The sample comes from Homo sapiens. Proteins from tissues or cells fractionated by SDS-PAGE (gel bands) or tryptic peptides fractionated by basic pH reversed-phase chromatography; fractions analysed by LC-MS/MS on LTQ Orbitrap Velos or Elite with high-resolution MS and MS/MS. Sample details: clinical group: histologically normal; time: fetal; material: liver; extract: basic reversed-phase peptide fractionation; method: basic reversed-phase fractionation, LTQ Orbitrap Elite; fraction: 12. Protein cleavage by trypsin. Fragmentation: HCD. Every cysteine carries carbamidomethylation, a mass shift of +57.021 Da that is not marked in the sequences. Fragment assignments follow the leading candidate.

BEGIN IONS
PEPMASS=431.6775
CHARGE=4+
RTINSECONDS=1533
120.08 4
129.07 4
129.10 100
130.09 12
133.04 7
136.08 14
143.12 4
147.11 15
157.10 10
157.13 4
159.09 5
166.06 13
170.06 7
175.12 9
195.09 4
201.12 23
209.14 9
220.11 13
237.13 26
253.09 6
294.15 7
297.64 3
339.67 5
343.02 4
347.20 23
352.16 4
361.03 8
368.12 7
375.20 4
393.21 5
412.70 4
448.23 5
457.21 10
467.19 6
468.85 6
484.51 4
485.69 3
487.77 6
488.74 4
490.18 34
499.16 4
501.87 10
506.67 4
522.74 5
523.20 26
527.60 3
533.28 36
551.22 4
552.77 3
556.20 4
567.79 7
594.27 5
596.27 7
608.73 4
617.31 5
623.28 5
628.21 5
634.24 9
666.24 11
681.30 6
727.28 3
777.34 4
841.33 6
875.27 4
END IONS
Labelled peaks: {"y1 +K": 147.11, "y2 +M(ox)": 294.15, "y3 +Y": 457.21, "y4 +H": 594.27, "y4²⁺": 297.64, "y5 +S": 681.30, "y6 +C": 841.33, "y7²⁺ +E": 485.69, "y8²⁺ +M": 551.22, "y9²⁺ +D": 608.73, "y10²⁺ +D": 666.24, "y11³⁺ +H": 490.18, "y12³⁺ +V": 523.20, "b2 +GV": 157.10, "b6": 623.28, "b11²⁺": 634.24, "y1-NH3": 130.09, "y3-CH4SO": 393.21, "y5-CH4SO": 617.31, "y6-CH4SO": 777.34, "a2": 129.10, "int(VH-CO)": 209.14, "int(VH)": 237.13, "int(HD)": 253.09, "int(VHD)": 352.16, "int(HDD)": 368.12, "int(VHDD)": 467.19, "int(HDDM)": 499.16, "imm(C(cam))": 133.04, "imm(Y)": 136.08}
Call: GVVHDDMECSHYM(ox)K
Posterior probability: 99%
Other contenders: none close
Mods: oxidation on M13
Monoisotopic mass: 1722.6800 Da
Observed mass: 1722.681 Da
Order not fixed by the main ion series: G1-V2